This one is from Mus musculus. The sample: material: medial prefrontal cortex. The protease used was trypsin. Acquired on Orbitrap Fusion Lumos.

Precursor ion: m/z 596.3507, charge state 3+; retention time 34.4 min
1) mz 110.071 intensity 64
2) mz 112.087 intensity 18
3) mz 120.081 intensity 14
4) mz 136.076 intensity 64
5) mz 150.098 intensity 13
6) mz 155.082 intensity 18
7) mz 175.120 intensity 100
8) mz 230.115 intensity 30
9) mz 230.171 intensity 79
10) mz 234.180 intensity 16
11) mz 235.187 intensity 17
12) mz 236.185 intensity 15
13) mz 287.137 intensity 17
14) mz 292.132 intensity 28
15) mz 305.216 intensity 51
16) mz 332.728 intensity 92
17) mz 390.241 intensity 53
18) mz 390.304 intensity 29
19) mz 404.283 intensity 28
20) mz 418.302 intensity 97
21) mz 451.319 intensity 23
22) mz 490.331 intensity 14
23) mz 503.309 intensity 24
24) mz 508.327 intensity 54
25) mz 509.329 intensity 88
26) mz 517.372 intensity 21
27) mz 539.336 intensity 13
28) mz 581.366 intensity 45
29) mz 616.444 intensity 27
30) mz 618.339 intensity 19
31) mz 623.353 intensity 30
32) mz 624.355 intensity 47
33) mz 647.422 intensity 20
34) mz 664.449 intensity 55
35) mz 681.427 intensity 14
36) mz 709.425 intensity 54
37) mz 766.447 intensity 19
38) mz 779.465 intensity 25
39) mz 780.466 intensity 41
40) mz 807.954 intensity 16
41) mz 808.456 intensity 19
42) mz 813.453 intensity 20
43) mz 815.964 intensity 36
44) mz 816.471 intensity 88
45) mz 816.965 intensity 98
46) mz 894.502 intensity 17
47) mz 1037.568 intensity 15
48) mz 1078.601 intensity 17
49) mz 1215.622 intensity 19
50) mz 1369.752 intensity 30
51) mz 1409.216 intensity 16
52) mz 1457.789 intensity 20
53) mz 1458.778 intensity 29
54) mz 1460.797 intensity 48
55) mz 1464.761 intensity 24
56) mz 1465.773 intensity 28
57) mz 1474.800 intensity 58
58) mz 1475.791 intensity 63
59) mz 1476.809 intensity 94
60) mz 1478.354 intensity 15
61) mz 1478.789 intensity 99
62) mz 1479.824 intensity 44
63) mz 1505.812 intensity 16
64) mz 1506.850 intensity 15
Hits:
1) [TMTpro]-LYQALDDGK[TMTpro]R (99%)
PTMs: a TMTpro tag on the N-terminus and a TMTpro tag on K9
Chemical formula: C67[13C]14H133N17[15N]4O23
Theoretical neutral mass: 1786.0234 Da
Precursor mass error: +3.8 ppm
Explained intensity: 33%
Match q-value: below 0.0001
From protein: Nesprin-1 (Syne1, Q6ZWR6)
Protein positions: 6749-6758
Protein's organism: Mus musculus
Observed mass: 1786.030 Da
Order taken from the database: G8-K9
Assignments:
1) mz 110.071 intensity 64 = unknown
2) mz 112.087 intensity 18 = immonium R-NH3
3) mz 120.081 intensity 14 = unknown
4) mz 136.076 intensity 64 = immonium Y
5) mz 150.098 intensity 13 = unknown
6) mz 155.082 intensity 18 = unknown
7) mz 175.120 intensity 100 = y1
8) mz 230.115 intensity 30 = unknown
9) mz 230.171 intensity 79 = unknown
10) mz 234.180 intensity 16 = unknown
11) mz 235.187 intensity 17 = unknown
12) mz 236.185 intensity 15 = unknown
13) mz 287.137 intensity 17 = unknown
14) mz 292.132 intensity 28 = unknown
15) mz 305.216 intensity 51 = cleaved tag
16) mz 332.728 intensity 92 = y3++
17) mz 390.241 intensity 53 = y4++
18) mz 390.304 intensity 29 = a1
19) mz 404.283 intensity 28 = unknown
20) mz 418.302 intensity 97 = b1
21) mz 451.319 intensity 23 = unknown
22) mz 490.331 intensity 14 = unknown
23) mz 503.309 intensity 24 = unknown
24) mz 508.327 intensity 54 = unknown
25) mz 509.329 intensity 88 = unknown
26) mz 517.372 intensity 21 = unknown
27) mz 539.336 intensity 13 = unknown
28) mz 581.366 intensity 45 = b2
29) mz 616.444 intensity 27 = unknown
30) mz 618.339 intensity 19 = unknown
31) mz 623.353 intensity 30 = unknown
32) mz 624.355 intensity 47 = unknown
33) mz 647.422 intensity 20 = y3-NH3
34) mz 664.449 intensity 55 = y3
35) mz 681.427 intensity 14 = a3
36) mz 709.425 intensity 54 = b3
37) mz 766.447 intensity 19 = unknown
38) mz 779.465 intensity 25 = y4
39) mz 780.466 intensity 41 = b4
40) mz 807.954 intensity 16 = unknown
41) mz 808.456 intensity 19 = unknown
42) mz 813.453 intensity 20 = unknown
43) mz 815.964 intensity 36 = unknown
44) mz 816.471 intensity 88 = unknown
45) mz 816.965 intensity 98 = unknown
46) mz 894.502 intensity 17 = y5
47) mz 1037.568 intensity 15 = unknown
48) mz 1078.601 intensity 17 = unknown
49) mz 1215.622 intensity 19 = unknown
50) mz 1369.752 intensity 30 = y9
51) mz 1409.216 intensity 16 = unknown
52) mz 1457.789 intensity 20 = unknown
53) mz 1458.778 intensity 29 = unknown
54) mz 1460.797 intensity 48 = unknown
55) mz 1464.761 intensity 24 = unknown
56) mz 1465.773 intensity 28 = unknown
57) mz 1474.800 intensity 58 = unknown
58) mz 1475.791 intensity 63 = unknown
59) mz 1476.809 intensity 94 = unknown
60) mz 1478.354 intensity 15 = unknown
61) mz 1478.789 intensity 99 = unknown
62) mz 1479.824 intensity 44 = unknown
63) mz 1505.812 intensity 16 = unknown
64) mz 1506.850 intensity 15 = unknown